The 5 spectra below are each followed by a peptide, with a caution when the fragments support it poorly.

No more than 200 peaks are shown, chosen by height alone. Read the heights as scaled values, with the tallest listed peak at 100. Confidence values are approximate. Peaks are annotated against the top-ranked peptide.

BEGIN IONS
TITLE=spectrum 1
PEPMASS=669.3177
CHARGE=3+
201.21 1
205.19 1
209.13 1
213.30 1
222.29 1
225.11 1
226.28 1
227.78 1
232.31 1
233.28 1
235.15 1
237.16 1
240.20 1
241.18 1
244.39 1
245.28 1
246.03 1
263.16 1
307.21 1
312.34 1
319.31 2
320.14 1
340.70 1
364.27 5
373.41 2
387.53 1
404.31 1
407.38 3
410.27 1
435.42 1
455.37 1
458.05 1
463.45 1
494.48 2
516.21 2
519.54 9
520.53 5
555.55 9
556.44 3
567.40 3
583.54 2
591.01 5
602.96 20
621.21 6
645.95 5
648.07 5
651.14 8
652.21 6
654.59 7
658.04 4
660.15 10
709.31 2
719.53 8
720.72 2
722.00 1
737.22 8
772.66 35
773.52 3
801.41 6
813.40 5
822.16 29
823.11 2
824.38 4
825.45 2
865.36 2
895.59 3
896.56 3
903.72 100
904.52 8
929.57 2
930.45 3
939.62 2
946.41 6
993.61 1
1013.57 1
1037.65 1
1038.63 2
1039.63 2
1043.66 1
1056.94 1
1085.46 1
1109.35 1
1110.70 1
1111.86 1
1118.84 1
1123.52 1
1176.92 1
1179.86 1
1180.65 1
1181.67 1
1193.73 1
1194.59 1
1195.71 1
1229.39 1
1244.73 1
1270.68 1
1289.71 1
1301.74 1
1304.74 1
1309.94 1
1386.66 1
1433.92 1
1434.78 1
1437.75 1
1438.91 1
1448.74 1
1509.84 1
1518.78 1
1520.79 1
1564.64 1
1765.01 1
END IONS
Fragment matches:
- 813.40: y7
- 407.38: y7(2+)
- 591.01: y10(2+)
- 737.22: y12(2+)
- 772.66: y13(2+)
- 822.16: y14(2+)
- 903.72: y15(2+)
- 602.96: y15(3+)
- 364.27: b3
- 645.95: b11(2+)
Best candidate: SLYVAEYHSE[Methyl]PVEDEKP
Reliability: uncertain, 45%
Could also be: SLYVAE[Methyl]YHSEPVEDEKP (uncertain, 40%)

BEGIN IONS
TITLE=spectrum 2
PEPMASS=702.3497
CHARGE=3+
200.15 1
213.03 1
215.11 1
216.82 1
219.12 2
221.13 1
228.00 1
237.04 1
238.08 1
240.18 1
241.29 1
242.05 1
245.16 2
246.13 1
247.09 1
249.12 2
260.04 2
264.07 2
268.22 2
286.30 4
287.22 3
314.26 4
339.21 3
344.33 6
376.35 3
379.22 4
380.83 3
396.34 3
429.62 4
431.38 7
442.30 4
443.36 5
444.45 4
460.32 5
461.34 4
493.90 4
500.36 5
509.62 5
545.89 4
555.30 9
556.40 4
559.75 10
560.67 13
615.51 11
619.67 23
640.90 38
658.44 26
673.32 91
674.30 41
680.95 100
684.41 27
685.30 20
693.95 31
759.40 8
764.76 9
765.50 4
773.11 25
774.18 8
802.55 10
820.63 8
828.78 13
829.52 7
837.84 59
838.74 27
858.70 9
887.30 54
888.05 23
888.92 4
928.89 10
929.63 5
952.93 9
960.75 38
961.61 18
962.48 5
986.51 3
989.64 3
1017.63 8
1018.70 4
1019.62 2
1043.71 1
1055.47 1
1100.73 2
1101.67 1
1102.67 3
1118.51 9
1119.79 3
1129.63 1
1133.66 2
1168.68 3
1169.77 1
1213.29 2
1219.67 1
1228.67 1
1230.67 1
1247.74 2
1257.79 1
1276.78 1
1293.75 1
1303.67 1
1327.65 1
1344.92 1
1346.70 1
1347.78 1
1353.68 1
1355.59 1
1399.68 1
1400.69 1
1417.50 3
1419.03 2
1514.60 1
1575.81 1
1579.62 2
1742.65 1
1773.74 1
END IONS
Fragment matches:
- 460.32: y4
- 344.33: y6(2+)
- 802.55: y7
- 1017.63: y10
- 509.62: y10(2+)
- 1118.51: y11
- 559.75: y11(2+)
- 773.11: y15(2+)
- 837.84: y16(2+)
- 887.30: y17(2+)
- 640.90: y18(3+)
- 431.38: b4
- 759.40: b7
- 858.70: b8
- 986.51: b9
- 442.30: y4-18
- 555.30: y5-18
- 500.36: y10-18(2+)
- 1100.73: y11-18
- 828.78: y16-18(2+)
- 314.26: b3-18
- 673.32: y13(2+) or y19(3+)
- 960.75: y9 or y18(2+)
- 1018.70: y10 M+1
- 1101.67: y11-18 M+1
Best candidate: SPM[Oxidation]VEQAVQTGSADNLNAKK selected as M+1
Reliability: probable, 85%
Could also be: SP[Oxidation]MVEQAVQTGSADNLNAKK selected as M+1 (outside chance, 10%)
Modified residues: oxidation on M3; Matched intensity: 44%; Bonds covered: 11 of 19

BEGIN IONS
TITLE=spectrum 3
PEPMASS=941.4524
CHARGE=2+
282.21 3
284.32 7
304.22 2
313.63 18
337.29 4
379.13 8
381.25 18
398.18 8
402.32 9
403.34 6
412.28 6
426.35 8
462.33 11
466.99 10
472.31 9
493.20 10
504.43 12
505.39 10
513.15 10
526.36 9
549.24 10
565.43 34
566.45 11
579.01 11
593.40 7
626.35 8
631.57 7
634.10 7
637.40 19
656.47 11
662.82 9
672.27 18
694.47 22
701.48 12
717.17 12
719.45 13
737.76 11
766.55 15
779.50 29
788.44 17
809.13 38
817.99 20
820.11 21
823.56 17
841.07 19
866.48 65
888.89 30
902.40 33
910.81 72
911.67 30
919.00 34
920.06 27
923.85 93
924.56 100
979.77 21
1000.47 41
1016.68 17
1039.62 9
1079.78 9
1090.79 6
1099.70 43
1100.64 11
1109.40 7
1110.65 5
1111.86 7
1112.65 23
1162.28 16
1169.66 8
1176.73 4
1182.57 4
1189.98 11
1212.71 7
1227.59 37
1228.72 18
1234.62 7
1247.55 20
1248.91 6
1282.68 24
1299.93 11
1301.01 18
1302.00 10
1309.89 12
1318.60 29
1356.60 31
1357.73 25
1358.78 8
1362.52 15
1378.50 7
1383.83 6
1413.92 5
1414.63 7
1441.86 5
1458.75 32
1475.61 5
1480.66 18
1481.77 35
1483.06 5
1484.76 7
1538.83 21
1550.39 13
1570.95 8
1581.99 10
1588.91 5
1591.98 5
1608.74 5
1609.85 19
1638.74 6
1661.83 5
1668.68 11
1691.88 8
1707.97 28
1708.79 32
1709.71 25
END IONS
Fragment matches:
- 402.32: y4
- 565.43: y5
- 1099.70: y9
- 1227.59: y10
- 1356.60: y11
- 1570.95: y13
- 526.36: b5
- 1480.66: b12
- 1608.74: b14
- 1707.97: b15
- 637.40: b6-18
- 766.55: b7-17
- 1591.98: b14-17
- 284.32: a3
- 566.45: y5 M+1
- 1100.64: y9 M+1
- 1228.72: y10 M+1
- 1357.73: y11 M+1
- 1708.79: b15 M+1
Best candidate: [Delta:H(2)C(2)]-VADLTEQYNEQYGAVR
Reliability: outside chance, 35%
Could also be: none close

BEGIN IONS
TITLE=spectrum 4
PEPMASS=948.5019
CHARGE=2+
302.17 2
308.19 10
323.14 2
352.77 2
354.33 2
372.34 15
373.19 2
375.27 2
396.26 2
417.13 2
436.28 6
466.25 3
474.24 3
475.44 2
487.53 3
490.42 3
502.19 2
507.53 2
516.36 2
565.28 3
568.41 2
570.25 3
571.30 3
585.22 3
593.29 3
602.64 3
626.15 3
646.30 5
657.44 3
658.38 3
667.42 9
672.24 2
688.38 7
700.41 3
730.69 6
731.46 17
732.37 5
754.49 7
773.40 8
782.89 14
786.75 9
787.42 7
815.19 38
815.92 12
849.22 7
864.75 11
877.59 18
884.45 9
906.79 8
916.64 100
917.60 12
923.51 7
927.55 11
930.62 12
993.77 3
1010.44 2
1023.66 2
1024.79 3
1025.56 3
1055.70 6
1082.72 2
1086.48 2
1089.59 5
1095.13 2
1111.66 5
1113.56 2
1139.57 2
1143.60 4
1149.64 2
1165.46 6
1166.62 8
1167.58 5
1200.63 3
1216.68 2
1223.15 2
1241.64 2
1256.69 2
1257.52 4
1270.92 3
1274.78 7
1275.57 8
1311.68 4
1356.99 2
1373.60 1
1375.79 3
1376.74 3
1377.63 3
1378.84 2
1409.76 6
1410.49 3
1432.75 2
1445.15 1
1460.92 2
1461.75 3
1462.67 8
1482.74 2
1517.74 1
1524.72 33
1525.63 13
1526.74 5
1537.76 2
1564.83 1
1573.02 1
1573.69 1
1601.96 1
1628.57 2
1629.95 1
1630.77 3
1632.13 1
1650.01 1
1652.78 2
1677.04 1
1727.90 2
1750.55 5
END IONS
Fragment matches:
- 372.34: y3
- 487.53: y4
- 731.46: y6
- 1111.66: y10
- 1274.78: y11
- 1375.79: y12
- 688.38: y12(2+)
- 786.75: y14(2+)
- 815.19: y15(2+)
- 1727.90: y16
- 864.75: y16(2+)
- 1409.76: b14
- 1524.72: b15
- 923.51: y8-18
- 308.19: b4-17
- 927.55: a10
- 373.19: y3 M+1
- 732.37: y6 M+1
- 1376.74: y12 M+1
- 1525.63: b15 M+1
Best candidate: APVGPVTM[Dioxidation]GLPLPM[Oxidation]DPKK
Reliability: uncertain, 60%
Could also be: APVGPVTM[Dioxidation]GLPLP[Oxidation]MDPKK (outside chance, 10%)

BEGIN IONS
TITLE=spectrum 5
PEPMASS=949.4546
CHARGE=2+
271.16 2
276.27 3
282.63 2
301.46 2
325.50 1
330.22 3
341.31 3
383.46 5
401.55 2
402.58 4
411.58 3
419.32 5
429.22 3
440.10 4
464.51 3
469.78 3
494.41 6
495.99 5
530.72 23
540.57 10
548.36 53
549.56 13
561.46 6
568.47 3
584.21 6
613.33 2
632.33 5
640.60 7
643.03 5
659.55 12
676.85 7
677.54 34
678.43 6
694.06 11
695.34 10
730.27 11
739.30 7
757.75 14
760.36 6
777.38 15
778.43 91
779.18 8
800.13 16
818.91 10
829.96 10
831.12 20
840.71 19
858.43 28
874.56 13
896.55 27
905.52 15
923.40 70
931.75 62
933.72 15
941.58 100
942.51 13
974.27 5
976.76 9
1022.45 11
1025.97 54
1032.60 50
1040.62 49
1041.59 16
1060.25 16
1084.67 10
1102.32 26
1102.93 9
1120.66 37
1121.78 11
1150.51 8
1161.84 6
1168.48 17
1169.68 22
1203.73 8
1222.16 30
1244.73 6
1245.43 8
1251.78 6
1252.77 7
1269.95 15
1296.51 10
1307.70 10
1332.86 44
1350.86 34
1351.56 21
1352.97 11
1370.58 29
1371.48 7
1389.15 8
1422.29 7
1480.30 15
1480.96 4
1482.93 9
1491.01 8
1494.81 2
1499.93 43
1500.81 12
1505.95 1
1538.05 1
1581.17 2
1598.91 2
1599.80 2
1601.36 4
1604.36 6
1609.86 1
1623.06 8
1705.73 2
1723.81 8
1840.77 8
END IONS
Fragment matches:
- 276.27: y2
- 419.32: y3
- 548.36: y4
- 677.54: y5
- 778.43: y6
- 941.58: y7
- 1040.62: y8
- 1168.48: y9
- 1370.58: y11
- 1499.93: y12
- 1598.91: y13
- 800.13: y13(2+)
- 730.27: b7
- 858.43: b8
- 1120.66: b10
- 1350.86: b12
- 1623.06: b14
- 1723.81: b15
- 760.36: y6-18
- 1150.51: y9-18
- 1251.78: y10-18
- 1252.77: y10-17
- 1203.73: b11-18
- 1332.86: b12-18
- 1705.73: b15-18
- 840.71: y14-18(2+) or b8-18
- 678.43: y5 M+1
- 942.51: y7 M+1
- 1041.59: y8 M+1
- 1121.78: b10 M+1
- 1371.48: y11 M+1
- 1500.81: y12 M+1
Best candidate: AEVVETTQVYTEEE[Methyl]TR
Reliability: favoured, 80%
Could also be: AEVVETTQVYTEE[Methyl]ETR (outside chance, 10%)

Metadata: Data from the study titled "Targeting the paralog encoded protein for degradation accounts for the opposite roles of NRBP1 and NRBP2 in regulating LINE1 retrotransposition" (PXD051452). Origin (species): Homo sapiens. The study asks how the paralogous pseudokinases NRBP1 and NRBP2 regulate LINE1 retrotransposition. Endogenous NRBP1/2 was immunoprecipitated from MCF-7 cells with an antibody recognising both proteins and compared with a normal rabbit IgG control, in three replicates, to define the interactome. Digestion of the proteins employed trypsin. Fragment masses are of low resolution, good to about 0.5 m/z.